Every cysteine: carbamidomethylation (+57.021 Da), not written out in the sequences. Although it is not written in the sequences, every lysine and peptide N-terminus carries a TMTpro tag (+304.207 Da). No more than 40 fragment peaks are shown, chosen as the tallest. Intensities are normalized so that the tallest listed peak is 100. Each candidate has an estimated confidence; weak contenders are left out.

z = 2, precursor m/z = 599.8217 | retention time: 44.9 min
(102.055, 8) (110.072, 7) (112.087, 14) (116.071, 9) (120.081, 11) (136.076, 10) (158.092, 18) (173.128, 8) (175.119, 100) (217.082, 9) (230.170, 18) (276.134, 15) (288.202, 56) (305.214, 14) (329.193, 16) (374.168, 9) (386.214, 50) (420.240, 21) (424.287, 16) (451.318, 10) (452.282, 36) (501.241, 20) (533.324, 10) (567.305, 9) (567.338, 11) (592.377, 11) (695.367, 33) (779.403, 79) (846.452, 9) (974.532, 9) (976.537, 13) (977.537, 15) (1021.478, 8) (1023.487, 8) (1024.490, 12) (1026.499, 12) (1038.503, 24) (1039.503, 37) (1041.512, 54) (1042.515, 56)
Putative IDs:
1. DFQISER 90%
Mods: only the fixed ones | Elemental formula: C46[13C]7H84N12[15N]2O17 | Error: -2.2 ppm | Matched intensity: 36% | Bonds covered: 4 of 6 | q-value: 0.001 | Neutral mass: 1197.629 Da
Identified fragments: 175.119: y1, 779.403: y6, 420.240: b1, 567.305: b2, 695.367: b3, 158.092: y1-NH3, 374.168: y3-NH3, 102.055: immonium E, 112.087: immonium R-NH3, 120.081: immonium F, 305.214: cleaved tag

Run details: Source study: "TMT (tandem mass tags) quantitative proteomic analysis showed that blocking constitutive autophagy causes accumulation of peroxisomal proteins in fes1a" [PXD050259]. Organism of origin: Arabidopsis thaliana. Enzymatic digestion was performed using trypsin. How were the spectra acquired? On Q Exactive HF, using HCD.